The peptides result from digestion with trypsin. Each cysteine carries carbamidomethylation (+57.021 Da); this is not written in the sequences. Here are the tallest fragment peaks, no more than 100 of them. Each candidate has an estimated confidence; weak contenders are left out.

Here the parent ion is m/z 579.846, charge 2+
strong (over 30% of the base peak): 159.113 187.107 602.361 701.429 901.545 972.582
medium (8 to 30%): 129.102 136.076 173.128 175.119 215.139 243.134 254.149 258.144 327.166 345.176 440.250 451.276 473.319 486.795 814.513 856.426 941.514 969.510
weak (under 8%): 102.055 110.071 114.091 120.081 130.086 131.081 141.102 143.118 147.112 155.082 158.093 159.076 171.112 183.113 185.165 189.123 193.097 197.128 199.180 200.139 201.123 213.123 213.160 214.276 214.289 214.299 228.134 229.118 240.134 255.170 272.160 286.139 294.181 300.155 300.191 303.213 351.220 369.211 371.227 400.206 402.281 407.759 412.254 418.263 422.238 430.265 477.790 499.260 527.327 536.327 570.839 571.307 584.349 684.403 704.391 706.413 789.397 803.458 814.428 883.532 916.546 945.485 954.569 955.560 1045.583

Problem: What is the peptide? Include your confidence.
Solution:
1. SVASIVEAVKR (high, 99%)

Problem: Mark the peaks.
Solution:
175.12 y1+
303.21 y2+
402.28 y3+
473.32 y4+
602.36 y5+
701.43 y6+
351.22 y6++
814.51 y7+
407.76 y7++
901.55 y8+
451.28 y8++
972.58 y9+
486.80 y9++
536.33 y10++
187.11 b2+
258.14 b3+
345.18 b4+
158.09 y1-NH3+
584.35 y5-H2O+
684.40 y6-NH3+
883.53 y8-H2O+
954.57 y9-H2O+
955.56 y9-NH3+
477.79 y9-H2O++
527.33 y10-H2O++
240.13 b3-H2O+
327.17 b4-H2O+
440.25 b5-H2O+
159.11 a2+
570.84 p-H2O++
131.08 internal AS-CO
143.12 internal VA-CO
159.08 internal AS
171.11 internal VA
173.13 internal SI-CO
183.11 internal SI-H2O
185.17 internal IV-CO
201.12 internal SI
213.16 internal IV
229.12 internal VE
254.15 internal ASI-H2O
272.16 internal ASI
300.16 internal VEA
300.19 internal SIV
371.23 internal VASI
102.06 imm(E)